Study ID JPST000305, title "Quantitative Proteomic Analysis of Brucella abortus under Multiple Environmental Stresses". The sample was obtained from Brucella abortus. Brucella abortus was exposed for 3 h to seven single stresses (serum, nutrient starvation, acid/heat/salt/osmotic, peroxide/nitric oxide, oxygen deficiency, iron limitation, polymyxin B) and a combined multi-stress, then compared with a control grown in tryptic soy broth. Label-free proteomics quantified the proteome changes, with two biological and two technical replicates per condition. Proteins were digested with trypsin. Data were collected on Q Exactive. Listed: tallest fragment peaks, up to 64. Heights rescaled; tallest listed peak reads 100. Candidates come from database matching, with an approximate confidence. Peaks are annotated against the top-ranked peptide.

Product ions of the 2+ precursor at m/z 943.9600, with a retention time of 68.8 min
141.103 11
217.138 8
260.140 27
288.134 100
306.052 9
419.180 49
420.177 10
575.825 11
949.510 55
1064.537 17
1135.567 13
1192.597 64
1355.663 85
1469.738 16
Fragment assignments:
949.510: y9+
1064.537: y10+ +N[Deamidated]
1135.567: y11+ +A
1192.597: y12+ +G
1355.663: y13+ +Y
288.134: b2+ +TW
260.140: a2+
Call: TWMIYGAN[Deamidated]GYAGELIAR, 0.90
Modified residues: deamidation on N8 | Calculated monoisotopic mass: 1885.9033 Da | Precursor error: +1.2 ppm | Explained intensity: 76% | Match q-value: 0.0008 | From protein: Saccharopine dehydrogenase NADP binding domain-containing protein (BruAb2_1086, Q576H5) | Measured neutral mass: 1885.905 Da | Residues the ladder does not order: T1-W2, M3-I4, G9-R17